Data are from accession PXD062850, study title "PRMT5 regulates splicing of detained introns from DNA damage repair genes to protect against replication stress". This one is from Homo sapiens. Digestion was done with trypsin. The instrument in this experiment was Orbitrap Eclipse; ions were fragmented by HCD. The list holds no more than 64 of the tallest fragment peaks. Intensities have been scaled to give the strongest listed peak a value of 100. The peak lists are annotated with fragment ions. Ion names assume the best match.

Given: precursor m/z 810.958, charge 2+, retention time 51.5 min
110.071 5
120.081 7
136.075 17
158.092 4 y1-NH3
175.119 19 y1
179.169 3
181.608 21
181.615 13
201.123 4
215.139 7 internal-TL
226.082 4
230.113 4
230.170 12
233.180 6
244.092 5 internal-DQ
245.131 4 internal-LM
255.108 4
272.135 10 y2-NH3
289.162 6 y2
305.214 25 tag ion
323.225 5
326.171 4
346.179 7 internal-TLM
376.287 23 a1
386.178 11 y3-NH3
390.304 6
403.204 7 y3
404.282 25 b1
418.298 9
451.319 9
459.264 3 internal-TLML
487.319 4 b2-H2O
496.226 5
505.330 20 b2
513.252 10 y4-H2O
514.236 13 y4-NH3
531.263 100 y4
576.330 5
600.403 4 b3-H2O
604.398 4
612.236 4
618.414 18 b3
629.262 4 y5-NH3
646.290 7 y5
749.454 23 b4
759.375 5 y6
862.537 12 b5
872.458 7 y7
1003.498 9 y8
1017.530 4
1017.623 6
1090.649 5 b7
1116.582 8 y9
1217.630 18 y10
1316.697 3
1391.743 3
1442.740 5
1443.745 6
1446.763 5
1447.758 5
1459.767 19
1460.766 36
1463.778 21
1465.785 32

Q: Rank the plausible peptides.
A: (tmtpro)-VTLMLLDQNNR
Est. probability: 0.99

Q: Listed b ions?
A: b1, b2, b3, b4, b5 and b7.

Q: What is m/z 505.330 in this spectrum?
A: m/z 505.330 is due to b2, that is, the first 2 residues (VT), charge 1+.

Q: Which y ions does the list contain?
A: y1, y2, y3, y4, y5, y6, y7, y8, y9 and y10.